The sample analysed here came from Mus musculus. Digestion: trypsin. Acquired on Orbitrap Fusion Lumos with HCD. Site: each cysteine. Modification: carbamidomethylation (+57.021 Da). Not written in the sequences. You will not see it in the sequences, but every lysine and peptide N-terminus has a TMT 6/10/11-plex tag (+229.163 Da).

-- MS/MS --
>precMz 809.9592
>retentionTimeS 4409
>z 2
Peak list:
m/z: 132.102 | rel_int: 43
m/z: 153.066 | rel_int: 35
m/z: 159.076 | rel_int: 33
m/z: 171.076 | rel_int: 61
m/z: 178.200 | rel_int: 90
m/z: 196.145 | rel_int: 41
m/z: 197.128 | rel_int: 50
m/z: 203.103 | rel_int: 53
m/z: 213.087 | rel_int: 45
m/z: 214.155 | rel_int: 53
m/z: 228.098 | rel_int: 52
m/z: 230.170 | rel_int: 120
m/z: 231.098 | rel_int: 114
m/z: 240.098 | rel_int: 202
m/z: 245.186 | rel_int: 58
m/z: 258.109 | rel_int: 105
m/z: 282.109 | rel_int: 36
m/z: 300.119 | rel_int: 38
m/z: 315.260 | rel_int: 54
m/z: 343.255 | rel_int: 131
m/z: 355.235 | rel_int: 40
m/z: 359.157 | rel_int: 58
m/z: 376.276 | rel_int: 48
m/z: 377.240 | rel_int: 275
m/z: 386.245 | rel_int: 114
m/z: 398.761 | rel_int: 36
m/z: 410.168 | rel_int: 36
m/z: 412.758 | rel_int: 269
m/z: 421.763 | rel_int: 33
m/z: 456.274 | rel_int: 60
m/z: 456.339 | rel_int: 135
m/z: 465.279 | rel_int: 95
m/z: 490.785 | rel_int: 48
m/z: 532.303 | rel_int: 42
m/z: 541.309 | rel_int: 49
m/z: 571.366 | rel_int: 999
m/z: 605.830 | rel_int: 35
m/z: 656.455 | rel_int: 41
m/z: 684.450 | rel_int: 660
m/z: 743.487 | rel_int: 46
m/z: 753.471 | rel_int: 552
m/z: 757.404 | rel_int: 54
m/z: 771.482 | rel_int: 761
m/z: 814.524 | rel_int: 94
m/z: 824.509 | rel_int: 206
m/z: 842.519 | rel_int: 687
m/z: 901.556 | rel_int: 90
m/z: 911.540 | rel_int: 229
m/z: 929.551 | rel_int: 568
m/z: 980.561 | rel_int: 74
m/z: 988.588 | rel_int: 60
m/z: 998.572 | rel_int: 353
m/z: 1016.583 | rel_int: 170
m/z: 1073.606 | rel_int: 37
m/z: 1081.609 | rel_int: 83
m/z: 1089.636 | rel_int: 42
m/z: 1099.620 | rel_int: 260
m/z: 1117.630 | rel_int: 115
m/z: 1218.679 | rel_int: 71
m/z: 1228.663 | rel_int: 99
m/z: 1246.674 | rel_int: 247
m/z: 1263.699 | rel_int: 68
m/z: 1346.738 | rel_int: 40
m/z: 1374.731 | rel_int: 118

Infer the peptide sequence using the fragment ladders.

With a charge of 2+, the precursor at m/z 809.9592 amounts to 1617.904 Da as a neutral molecule.

b ions, from the N-terminus, starting at a proton (1.007):
b1 343.255: +342.248 = L/I with the terminal +229.16
b2 456.339: +113.084 = L/I
b3 571.366: +115.027 = D
b4 684.450: +113.084 = L/I
b5 771.482: +87.032 = S
b6 842.519: +71.037 = A
b7 929.551: +87.032 = S
b8 1016.583: +87.032 = S
b9 1117.630: +101.047 = T
b10 1246.674: +129.044 = E
b11 1374.731: +128.057 = Q
(MH+ - H2O) less the final b ion: 226.17 = a mass that would fit L/I + L/I

These steps get as far as LLDLSASSTEQ[226.17], leaving the gaps open. Any L could be I.

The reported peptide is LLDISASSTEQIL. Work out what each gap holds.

226.17 = IL (calculated 226.168)
Total: 1617.903 Da calculated, 1617.904 Da from the precursor.

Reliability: near certain
Marked peaks:
  132.102 y1
  159.076 int. SA
  203.103 int. TE-CO
  213.087 int. TE-H2O
  230.170 whole tag
  231.098 int. TE
  240.098 int. EQ-H2O
  245.186 y2
  258.109 int. EQ
  315.260 a1
  343.255 b1
  355.235 y3-H2O
  359.157 int. TEQ
  456.339 b2
  571.366 b3
  656.455 a4
  684.450 b4
  743.487 a5
  753.471 b5-H2O
  771.482 b5
  814.524 a6
  824.509 b6-H2O
  842.519 b6
  901.556 a7
  911.540 b7-H2O
  929.551 b7
  988.588 a8
  998.572 b8-H2O
  1016.583 b8
  1089.636 a9
  1099.620 b9-H2O
  1117.630 b9
  1218.679 a10
  1228.663 b10-H2O
  1246.674 b10
  1346.738 a11
  1374.731 b11